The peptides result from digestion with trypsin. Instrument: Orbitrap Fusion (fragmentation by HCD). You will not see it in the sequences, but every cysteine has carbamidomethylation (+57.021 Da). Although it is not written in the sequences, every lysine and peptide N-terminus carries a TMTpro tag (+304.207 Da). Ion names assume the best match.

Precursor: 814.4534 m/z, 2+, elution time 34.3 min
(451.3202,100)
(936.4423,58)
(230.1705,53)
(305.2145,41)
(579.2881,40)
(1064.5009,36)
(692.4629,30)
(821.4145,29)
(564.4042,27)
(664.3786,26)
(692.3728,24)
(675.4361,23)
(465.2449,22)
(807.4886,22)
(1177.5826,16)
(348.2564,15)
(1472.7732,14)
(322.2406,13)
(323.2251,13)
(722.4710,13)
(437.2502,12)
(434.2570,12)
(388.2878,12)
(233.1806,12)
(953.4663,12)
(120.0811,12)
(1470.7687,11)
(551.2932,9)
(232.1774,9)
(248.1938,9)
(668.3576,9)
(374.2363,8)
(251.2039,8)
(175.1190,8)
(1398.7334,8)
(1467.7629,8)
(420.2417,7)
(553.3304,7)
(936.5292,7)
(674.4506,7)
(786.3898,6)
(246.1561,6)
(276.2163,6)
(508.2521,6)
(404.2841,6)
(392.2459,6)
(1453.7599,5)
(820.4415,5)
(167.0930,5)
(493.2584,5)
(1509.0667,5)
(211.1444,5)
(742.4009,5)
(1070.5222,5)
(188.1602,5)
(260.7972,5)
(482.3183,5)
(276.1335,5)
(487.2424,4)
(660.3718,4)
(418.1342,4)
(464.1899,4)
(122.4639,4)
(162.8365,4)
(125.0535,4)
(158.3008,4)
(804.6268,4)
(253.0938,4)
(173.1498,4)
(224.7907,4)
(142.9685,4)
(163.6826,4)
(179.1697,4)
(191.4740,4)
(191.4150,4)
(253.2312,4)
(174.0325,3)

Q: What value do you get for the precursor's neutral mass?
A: Subtract 1.00728 from the m/z and multiply the result by 2: 1626.892 Da.

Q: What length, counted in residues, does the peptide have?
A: 8 residues in total.

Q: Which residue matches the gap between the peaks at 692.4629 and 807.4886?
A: Subtraction gives 115.0257, which matches the residue mass of aspartate (D) (115.0269).

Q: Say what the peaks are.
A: 451.3202 [y1 +K], 564.4042 [y2 +I], 692.4629 [y3 +Q], 807.4886 [y4 +D], 936.5292 [y5 +E], 465.2449 [b1 +C], 579.2881 [b2 +N], 692.3728 [b3 +L], 821.4145 [b4 +E], 936.4423 [b5 +D], 1064.5009 [b6 +Q], 1177.5826 [b7 +I], 674.4506 [y3-H2O], 675.4361 [y3-NH3], 437.2502 [a1], 551.2932 [a2], 664.3786 [a3], 305.2145 [whole tag]

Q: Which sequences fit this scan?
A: CNLEDQIK - 99%

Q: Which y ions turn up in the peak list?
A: y1, y2, y3, y4 and y5.

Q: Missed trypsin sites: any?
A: No.

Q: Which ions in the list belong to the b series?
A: b1, b2, b3, b4, b5, b6 and b7.

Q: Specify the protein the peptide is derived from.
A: MIA SH3 domain ER export factor 3 (Mia3, A0ABK0LMS4), residues 1552 to 1559.